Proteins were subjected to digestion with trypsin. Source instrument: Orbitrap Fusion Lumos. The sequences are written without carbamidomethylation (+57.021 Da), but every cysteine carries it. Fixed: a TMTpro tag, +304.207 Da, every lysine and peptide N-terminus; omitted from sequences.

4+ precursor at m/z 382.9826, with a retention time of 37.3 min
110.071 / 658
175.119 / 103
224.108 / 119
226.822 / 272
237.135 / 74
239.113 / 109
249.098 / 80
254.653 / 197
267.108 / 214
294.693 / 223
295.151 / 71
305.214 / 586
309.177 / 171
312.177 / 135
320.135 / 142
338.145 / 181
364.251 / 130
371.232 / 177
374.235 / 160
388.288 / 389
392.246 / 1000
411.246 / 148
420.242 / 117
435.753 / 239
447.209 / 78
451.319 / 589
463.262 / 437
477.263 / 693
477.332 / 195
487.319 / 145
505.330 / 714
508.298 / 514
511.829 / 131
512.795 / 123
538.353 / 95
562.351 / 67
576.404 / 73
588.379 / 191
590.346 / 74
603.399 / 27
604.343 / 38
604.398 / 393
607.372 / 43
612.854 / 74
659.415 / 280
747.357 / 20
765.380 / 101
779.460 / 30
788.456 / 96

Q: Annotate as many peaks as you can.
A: 451.319: y1 +K, 588.379: y2 +H, 294.693: y2++, 659.415: y3 +A, 788.456: y4 +E, 463.262: y5++ +H, 309.177: y5+++, 512.795: y6++ +V, 392.246: b1 +S, 505.330: b2 +L, 604.398: b3 +V, 371.232: b4++ +H, 435.753: b5++ +E, 487.319: b2-H2O, 364.251: a1, 477.332: a2, 576.404: a3, 237.135: internal VH, 239.113: internal HE-CO, 249.098: internal HE-H2O, 267.108: internal HE, 320.135: internal HEA-H2O, 338.145: internal HEA, 110.071: immonium H, 305.214: tag ion

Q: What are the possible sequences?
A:
- SLVHEAHK: 0.99